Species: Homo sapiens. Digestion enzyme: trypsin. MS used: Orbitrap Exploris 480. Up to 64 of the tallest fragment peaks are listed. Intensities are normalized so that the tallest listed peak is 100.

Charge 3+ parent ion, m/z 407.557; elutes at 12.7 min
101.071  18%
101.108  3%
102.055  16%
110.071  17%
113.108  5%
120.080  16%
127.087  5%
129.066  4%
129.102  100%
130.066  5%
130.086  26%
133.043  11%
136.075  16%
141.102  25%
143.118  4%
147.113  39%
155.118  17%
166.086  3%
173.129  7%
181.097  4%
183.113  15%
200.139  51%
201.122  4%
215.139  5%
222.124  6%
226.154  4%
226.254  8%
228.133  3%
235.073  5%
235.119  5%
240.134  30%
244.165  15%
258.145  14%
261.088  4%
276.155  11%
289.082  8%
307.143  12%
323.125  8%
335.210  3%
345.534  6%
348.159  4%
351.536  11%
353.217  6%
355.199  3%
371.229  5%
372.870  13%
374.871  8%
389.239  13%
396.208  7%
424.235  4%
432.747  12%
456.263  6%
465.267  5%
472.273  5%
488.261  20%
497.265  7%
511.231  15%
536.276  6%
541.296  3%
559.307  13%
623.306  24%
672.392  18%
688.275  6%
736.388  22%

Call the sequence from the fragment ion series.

The precursor sits at m/z 407.557 with charge 3+, so the neutral mass is 1219.649 Da.

y series, reading in from the C-terminus, initial value water plus a proton (19.018):
y1 147.113: +128.095 = K
y2 276.155: +129.042 = E
y3 389.239: +113.084 = L/I
y4 536.276: +147.037 = M(+15.99)
y5 623.306: +87.030 = S
y6 736.388: +113.082 = L/I
Final y -> MH+: 484.27 = an unread stretch

What the steps support is [484.27]LSM(+15.99)LEK; they leave the rest open. Mass does not tell L from I, so L stands for either.

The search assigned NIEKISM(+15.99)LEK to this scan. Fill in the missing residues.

- NIEK: calculated 484.265, observed 484.27
The whole peptide comes to 1219.648 Da, against 1219.649 measured.

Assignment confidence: 99%
Ions assigned: 129.102 = y1-18 | 200.139 = a2 | 147.113 = y1 | 130.086 = y1-17 | 623.306 = y5 | 736.388 = y6 | 488.261 = y8-18^2 | 672.392 = y6-64 | 102.055 = imm E | 258.145 = y2-18 | 389.239 = y3 | 559.307 = y5-64 | 432.747 = y7^2 | 276.155 = y2 | 497.265 = y8^2 | 536.276 = y4 | 371.229 = y3-18 | 130.066 = y2-17^2 | 465.267 = y8-64^2 | 472.273 = y4-64 | 348.159 = int. ISM(+15.99) | 424.235 = y7-17^2 | 101.108 = imm K | 228.133 = b2